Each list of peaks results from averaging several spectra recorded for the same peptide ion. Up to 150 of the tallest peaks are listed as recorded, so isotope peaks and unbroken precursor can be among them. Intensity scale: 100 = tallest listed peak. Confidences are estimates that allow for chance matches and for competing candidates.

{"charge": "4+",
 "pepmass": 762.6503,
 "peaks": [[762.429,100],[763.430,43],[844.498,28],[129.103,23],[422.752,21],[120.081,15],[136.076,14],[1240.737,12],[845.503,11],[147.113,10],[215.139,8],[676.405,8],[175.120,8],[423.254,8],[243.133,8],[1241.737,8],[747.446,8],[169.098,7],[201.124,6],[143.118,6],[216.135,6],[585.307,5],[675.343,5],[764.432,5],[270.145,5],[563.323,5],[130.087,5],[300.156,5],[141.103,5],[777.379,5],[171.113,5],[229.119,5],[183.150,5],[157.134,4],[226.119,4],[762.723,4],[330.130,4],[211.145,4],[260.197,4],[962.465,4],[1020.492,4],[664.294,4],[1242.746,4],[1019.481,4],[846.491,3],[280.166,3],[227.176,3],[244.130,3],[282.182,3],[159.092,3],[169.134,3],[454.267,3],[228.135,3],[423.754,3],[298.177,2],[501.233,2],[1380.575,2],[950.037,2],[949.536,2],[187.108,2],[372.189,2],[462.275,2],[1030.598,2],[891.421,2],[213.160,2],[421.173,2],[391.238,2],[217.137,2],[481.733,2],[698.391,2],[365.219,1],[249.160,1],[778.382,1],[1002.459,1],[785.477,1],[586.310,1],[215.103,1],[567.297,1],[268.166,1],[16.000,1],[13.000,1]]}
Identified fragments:
| m/z | ion |
|---|---|
| 147.113 | y1 +K |
| 260.197 | y2 +I |
| 391.238 | y3 +M |
| 462.275 | y4 +A |
| 563.323 | y5 +T |
| 676.405 | y6 +L |
| 747.446 | y7 +A |
| 844.498 | y8 +P |
| 422.752 | y8++ |
| 1030.598 | y10 +SV |
| 1240.737 | y12 +PL |
| 949.536 | y18++ |
| 244.130 | b2 +DK |
| 372.189 | b3 +Q |
| 501.233 | b4 +E |
| 664.294 | b5 +Y |
| 777.379 | b6 +L |
| 891.421 | b7 +N |
| 962.465 | b8 +A |
| 481.733 | b8++ |
| 1019.481 | b9 +G |
| 1380.575 | b12 +MDD |
| 129.103 | y1-H2O |
| 130.087 | y1-NH3 |
| 365.219 | y7-H2O++ |
| 226.119 | b2-H2O |
| 1002.459 | b9-NH3 |
| 216.135 | a2 |
| 141.103 | PA-CO internal |
| 169.098 | PA internal |
| 183.150 | PL-CO internal |
| 187.108 | SV internal |
| 201.124 | LS internal |
| 211.145 | PL internal |
| 213.160 | VL internal |
| 215.103 | DV internal |
| 215.139 | LT internal |
| 228.135 | LN internal |
| 268.166 | VPA internal |
| 280.166 | PLS-H2O internal |
| 282.182 | PAL internal |
| 298.177 | PLS internal |
| 330.130 | DDV internal |
| 421.173 | QEY internal |
| 454.267 | PALTA internal |
| 585.307 | PALTAM internal |
| 136.076 | imm Y |
| 217.137 | a2 M+1 |
| 423.254 | y8++ M+1 |
| 423.754 | y8++ M+2 |
| 586.310 | PALTAM internal M+1 |
| 778.382 | b6 M+1 |
| 845.503 | y8 M+1 |
| 950.037 | y18++ M+1 |
| 1020.492 | b9 M+1 |
| 1241.737 | y12 M+1 |
| 1242.746 | y12 M+2 |
Sequence: DKQEYLNAGMDDVLSKPLSVPALTAMIK - 0.99
Modified residues: none; Calculated mass: 3046.5719 Da; Bond coverage: 20 of 27; Protein: Aerobic respiration control sensor protein ArcB (arcB, P0AEC3); Residues: 613-640

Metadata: Sample origin: Escherichia coli. Fragmentation used: HCD.